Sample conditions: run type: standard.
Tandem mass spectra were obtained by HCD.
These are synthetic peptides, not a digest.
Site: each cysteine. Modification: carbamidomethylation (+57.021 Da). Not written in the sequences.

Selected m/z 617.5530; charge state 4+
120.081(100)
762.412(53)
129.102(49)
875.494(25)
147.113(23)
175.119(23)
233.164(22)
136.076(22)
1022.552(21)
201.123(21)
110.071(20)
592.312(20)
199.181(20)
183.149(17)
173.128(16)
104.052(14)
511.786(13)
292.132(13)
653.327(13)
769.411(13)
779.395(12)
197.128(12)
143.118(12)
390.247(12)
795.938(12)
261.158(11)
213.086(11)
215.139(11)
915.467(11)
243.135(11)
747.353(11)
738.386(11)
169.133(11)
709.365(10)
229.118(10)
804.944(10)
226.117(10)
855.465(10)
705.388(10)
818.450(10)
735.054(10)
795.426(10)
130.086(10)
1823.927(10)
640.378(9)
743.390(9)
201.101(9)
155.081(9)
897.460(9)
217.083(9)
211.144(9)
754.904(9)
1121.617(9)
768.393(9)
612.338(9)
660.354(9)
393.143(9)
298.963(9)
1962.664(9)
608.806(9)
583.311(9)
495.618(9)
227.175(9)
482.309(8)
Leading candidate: MDEANHSVVSEFVFLGLSDSRK
Confidence: 0.90
PTMs: none; Formula: C107H167N29O36S; Precursor error: -0.8 ppm; Measured neutral mass: 2466.183 Da; Order taken from the database: D2-S7, V8-F12, S18-D19, S20-R21
Labelled peaks: 120.081 (imm. F) | 762.412 (y(7)) | 129.102 (y(1)-H2O) | 875.494 (y(8)) | 147.113 (y(1)) | 1022.552 (y(9)) | 110.071 (imm. H) | 592.312 (y(5)) | 104.052 (imm. M) | 511.786 (y(9) 2+) | 779.395 (y(21) 3+) | 390.247 (y(3)) | 705.388 (y(6)) | 130.086 (y(1)-NH3) | 1121.617 (y(10)) | 393.143 (b(7) 2+)